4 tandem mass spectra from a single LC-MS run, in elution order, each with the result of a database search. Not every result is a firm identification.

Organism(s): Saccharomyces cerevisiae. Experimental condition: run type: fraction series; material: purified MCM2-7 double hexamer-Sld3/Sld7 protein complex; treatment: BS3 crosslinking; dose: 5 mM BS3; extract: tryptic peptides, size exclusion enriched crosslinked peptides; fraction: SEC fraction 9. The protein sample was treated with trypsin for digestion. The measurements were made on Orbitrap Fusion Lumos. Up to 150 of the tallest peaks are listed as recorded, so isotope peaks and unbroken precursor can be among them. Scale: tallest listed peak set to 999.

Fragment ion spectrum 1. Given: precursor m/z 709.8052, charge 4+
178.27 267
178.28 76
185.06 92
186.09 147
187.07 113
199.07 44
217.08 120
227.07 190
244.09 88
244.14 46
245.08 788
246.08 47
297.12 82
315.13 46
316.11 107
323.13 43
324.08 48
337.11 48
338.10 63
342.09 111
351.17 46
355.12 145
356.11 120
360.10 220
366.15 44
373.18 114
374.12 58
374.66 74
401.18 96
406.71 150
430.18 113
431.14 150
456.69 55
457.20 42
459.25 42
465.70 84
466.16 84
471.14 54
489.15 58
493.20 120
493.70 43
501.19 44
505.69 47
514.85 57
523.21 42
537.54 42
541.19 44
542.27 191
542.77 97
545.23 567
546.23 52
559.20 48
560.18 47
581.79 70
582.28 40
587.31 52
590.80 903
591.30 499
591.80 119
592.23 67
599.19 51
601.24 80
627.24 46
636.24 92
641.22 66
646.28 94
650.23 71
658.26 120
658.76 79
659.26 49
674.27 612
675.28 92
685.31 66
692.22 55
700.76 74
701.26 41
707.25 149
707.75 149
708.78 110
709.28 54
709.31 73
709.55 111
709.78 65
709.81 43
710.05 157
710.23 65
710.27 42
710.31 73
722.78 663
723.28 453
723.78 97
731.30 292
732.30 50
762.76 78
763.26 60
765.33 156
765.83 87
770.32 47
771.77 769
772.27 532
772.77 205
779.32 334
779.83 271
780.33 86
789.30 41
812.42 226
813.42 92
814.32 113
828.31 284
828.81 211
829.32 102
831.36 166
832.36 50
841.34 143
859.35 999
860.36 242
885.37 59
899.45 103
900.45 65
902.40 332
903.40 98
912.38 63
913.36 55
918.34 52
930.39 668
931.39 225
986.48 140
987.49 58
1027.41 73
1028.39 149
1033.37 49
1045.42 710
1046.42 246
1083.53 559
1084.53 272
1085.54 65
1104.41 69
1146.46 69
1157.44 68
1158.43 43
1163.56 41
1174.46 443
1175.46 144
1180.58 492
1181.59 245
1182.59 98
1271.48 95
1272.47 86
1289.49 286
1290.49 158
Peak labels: 459.25 (y3) | 587.31 (y4) | 812.42 (y6) | 406.71 (y6^2) | 899.45 (y7) | 986.48 (y8) | 1083.53 (y9) | 542.27 (y9^2) | 1180.58 (y10) | 590.80 (y10^2) | 401.18 (b6^2) | 650.23 (b10^2) | 707.25 (b11^2) | 771.77 (b12^2) | 514.85 (b12^3) | 828.31 (b13^2) | 1163.56 (y10-NH3) | 581.79 (y10-H2O^2) | 582.28 (y10-NH3^2) | 493.20 (b8-H3PO4^2) | 601.24 (b10-H3PO4^2) | 641.22 (b10-H2O^2) | 658.26 (b11-H3PO4^2) | 722.78 (b12-H3PO4^2) | 762.76 (b12-H2O^2) | 779.32 (b13-H3PO4^2) | 709.55 (parent^4) | 342.09 (internal EDD-H2O) | 356.11 (internal EED-H2O) | 360.10 (internal EDD) | 374.12 (internal EED) | 489.15 (internal EEDD) | 493.70 (b8-H3PO4^2 isotope) | 542.77 (y9^2 isotope) | 591.30 (y10^2 isotope) | 591.80 (y10^2 2nd isotope) | 658.76 (b11-H3PO4^2 isotope) | 659.26 (b11-H3PO4^2 2nd isotope) | 707.75 (b11^2 isotope) | 709.81 (parent^4 isotope) | 723.28 (b12-H3PO4^2 isotope) | 723.78 (b12-H3PO4^2 2nd isotope) | 763.26 (b12-H2O^2 isotope) | 772.27 (b12^2 isotope) | 772.77 (b12^2 2nd isotope) | 779.83 (b13-H3PO4^2 isotope) | 780.33 (b13-H3PO4^2 2nd isotope) | 813.42 (y6 isotope) | 828.81 (b13^2 isotope) | 829.32 (b13^2 2nd isotope) | 900.45 (y7 isotope) | 987.49 (y8 isotope) | 1084.53 (y9 isotope) | 1085.54 (y9 2nd isotope) | 1181.59 (y10 isotope) | 1182.59 (y10 2nd isotope)
Interpretation: RREEDDS[+79.9663]DSENELPPSSPQQHFR with an M+1 precursor
Match confidence: 0.95
Other contenders: none in contention
Modified residues: phosphorylation on S7
Chemical formula: C112H172N37O48P
Explained intensity: 45%
Bonds covered: 11 of 22
From protein: DNA replication licensing factor MCM2 (MCM2, P29469)
Species: Saccharomyces cerevisiae
Neutral mass: 2835.192 Da (M+1 peak)

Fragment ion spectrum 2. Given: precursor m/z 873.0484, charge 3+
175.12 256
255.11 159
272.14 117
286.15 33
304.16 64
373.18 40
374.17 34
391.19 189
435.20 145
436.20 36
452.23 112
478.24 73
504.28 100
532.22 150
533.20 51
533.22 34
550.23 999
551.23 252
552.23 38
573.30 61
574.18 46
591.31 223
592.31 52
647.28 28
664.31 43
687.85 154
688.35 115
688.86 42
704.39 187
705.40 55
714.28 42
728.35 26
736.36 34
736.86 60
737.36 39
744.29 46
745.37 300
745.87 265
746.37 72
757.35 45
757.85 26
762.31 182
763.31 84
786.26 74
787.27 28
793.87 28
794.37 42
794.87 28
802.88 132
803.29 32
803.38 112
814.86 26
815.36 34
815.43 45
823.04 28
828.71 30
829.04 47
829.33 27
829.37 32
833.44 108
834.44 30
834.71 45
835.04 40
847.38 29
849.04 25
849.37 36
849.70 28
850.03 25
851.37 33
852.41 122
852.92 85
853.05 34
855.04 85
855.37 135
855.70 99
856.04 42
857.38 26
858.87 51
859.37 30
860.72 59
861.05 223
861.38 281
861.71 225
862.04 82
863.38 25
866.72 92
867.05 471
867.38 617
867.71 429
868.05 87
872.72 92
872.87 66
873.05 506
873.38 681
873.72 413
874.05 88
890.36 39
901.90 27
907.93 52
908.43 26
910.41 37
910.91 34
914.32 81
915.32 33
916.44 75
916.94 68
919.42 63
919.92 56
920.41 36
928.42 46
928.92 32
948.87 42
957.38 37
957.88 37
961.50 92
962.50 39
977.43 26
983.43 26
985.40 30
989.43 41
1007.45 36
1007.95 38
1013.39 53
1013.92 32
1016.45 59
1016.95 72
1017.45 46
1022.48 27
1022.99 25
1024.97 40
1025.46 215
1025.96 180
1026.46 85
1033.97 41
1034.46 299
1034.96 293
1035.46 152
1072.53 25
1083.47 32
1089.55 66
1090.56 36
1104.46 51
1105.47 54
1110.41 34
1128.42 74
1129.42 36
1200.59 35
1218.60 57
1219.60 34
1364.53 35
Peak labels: 175.12 (y1) | 304.16 (y2) | 391.19 (y3) | 504.28 (y4) | 591.31 (y5) | 704.39 (y6) | 833.44 (y7) | 961.50 (y8) | 1089.55 (y9) | 1218.60 (y10) | 687.85 (y11^2) | 745.37 (y12^2) | 802.88 (y13^2) | 852.41 (y14^2) | 916.44 (y15^2) | 1034.46 (y17^2) | 834.71 (y20^3) | 272.14 (b2) | 435.20 (b3) | 550.23 (b4) | 647.28 (b5) | 786.26 (b6) | 914.32 (b7) | 1013.39 (b8) | 1128.42 (b9) | 957.38 (b15^2) | 1013.92 (b16^2) | 286.15 (y2-H2O) | 373.18 (y3-H2O) | 374.17 (y3-NH3) | 573.30 (y5-H2O) | 815.43 (y7-H2O) | 1072.53 (y9-NH3) | 1200.59 (y10-H2O) | 736.36 (y12-H2O^2) | 736.86 (y12-NH3^2) | 793.87 (y13-H2O^2) | 794.37 (y13-NH3^2) | 907.93 (y15-NH3^2) | 977.43 (y16-NH3^2) | 1025.46 (y17-H2O^2) | 1083.47 (y18-NH3^2) | 255.11 (b2-NH3) | 532.22 (b4-H2O) | 533.20 (b4-NH3) | 1110.41 (b9-H2O) | 948.87 (b15-NH3^2) | 1105.47 (b18-NH3^2) | 985.40 (a8) | 867.05 (parent-H2O^3) | 873.05 (parent^3) | 436.20 (b3 isotope) | 533.22 (b4-H2O isotope) | 551.23 (b4 isotope) | 552.23 (b4 2nd isotope) | 592.31 (y5 isotope) | 688.35 (y11^2 isotope) | 688.86 (y11^2 2nd isotope) | 705.40 (y6 isotope) | 737.36 (y12-NH3^2 isotope) | 745.87 (y12^2 isotope) | 746.37 (y12^2 2nd isotope) | 787.27 (b6 isotope) | 794.87 (y13-NH3^2 isotope) | 803.38 (y13^2 isotope) | 834.44 (y7 isotope) | 835.04 (y20^3 isotope) | 852.92 (y14^2 isotope) | 867.38 (parent-H2O^3 isotope) | 867.71 (parent-H2O^3 2nd isotope) | 868.05 (parent-H2O^3 3rd isotope) | 873.38 (parent^3 isotope) | 873.72 (parent^3 2nd isotope) | 874.05 (parent^3 3rd isotope) | 908.43 (y15-NH3^2 isotope) | 915.32 (b7 isotope) | 916.94 (y15^2 isotope) | 957.88 (b15^2 isotope) | 962.50 (y8 isotope) | 1025.96 (y17-H2O^2 isotope) | 1026.46 (y17-H2O^2 2nd isotope) | 1034.96 (y17^2 isotope) | 1035.46 (y17^2 2nd isotope) | 1090.56 (y9 isotope) | 1129.42 (b9 isotope) | 1219.60 (y10 isotope)
Interpretation: DRYDPDQVDDREQQELSLSER with an aluminium ion in place of three protons (+23.958 Da) (unlocalised)
Match confidence: 0.90
Other contenders: none in contention
From protein: DNA replication licensing factor MCM2 (MCM2, P29469)
Species: Saccharomyces cerevisiae
Neutral mass: 2616.123 Da

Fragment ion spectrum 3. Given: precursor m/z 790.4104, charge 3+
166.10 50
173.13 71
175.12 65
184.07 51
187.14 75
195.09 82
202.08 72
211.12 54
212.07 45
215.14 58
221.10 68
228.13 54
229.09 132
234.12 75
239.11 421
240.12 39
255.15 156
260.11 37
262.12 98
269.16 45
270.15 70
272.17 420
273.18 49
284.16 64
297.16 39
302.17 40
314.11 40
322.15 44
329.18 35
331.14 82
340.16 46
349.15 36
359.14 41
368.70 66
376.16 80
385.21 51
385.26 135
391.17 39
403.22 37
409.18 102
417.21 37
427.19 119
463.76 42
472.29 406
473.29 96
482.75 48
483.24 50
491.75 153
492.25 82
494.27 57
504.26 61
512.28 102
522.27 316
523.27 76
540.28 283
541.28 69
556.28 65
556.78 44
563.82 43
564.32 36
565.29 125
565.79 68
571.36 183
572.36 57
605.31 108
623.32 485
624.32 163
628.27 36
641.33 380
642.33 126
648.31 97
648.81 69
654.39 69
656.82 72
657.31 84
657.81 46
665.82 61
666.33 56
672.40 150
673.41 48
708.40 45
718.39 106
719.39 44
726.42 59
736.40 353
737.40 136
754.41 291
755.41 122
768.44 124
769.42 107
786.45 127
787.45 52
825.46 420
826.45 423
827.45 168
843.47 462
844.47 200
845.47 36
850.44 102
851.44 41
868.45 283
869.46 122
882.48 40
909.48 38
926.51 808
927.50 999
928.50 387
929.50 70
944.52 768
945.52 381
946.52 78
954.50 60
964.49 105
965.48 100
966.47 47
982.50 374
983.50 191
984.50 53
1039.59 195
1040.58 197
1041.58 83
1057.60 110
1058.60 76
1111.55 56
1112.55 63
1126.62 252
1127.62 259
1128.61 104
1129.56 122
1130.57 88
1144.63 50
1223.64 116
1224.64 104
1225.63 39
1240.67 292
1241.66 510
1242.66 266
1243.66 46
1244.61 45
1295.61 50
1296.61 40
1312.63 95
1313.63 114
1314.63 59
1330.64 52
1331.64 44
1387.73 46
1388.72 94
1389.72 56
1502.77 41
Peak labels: none made
Interpretation: unknown
Neutral mass: 2368.209 Da

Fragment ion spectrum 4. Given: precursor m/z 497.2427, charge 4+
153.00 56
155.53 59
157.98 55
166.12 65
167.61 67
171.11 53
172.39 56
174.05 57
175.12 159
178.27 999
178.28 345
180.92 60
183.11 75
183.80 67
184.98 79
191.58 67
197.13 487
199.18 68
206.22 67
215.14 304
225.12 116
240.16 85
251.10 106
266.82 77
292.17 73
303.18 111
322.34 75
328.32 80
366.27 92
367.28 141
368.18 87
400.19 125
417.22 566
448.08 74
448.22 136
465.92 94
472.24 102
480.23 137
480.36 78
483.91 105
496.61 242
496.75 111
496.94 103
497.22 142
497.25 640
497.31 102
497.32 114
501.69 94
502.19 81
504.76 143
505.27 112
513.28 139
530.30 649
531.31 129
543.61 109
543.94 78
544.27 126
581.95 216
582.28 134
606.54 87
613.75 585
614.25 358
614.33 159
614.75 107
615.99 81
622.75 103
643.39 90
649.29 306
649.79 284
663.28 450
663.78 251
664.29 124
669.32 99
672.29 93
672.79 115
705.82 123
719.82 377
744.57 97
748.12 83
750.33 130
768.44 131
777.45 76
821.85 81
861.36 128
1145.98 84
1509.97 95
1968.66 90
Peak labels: 175.12 (y1) | 303.18 (y2) | 417.22 (y3) | 530.30 (y4) | 643.39 (y5) | 448.22 (y7^2) | 504.76 (y8^2) | 669.32 (y11^2) | 543.61 (y13^3) | 581.95 (y14^3) | 622.75 (b10^2) | 672.29 (b11^2) | 400.19 (y3-NH3) | 513.28 (y4-NH3) | 225.12 (b2-H2O) | 861.36 (b7-H2O) | 613.75 (b10-H2O^2) | 663.28 (b11-H2O^2) | 719.82 (b12-H2O^2) | 215.14 (a2) | 292.17 (internal YK) | 505.27 (y8^2 isotope) | 531.31 (y4 isotope) | 543.94 (y13^3 isotope) | 544.27 (y13^3 2nd isotope) | 582.28 (y14^3 isotope) | 614.25 (b10-H2O^2 isotope) | 614.75 (b10-H2O^2 2nd isotope) | 663.78 (b11-H2O^2 isotope) | 664.29 (b11-H2O^2 2nd isotope) | 672.79 (b11^2 isotope)
Interpretation: EIDYKDDVLDVILNQR and a calcium ion in place of two protons (+37.947 Da), position not fixed by the fragments
Match confidence: 0.90
Other contenders: none in contention
From protein: DNA replication licensing factor MCM7 (MCM7, P38132)
Species: Saccharomyces cerevisiae
Neutral mass: 1984.942 Da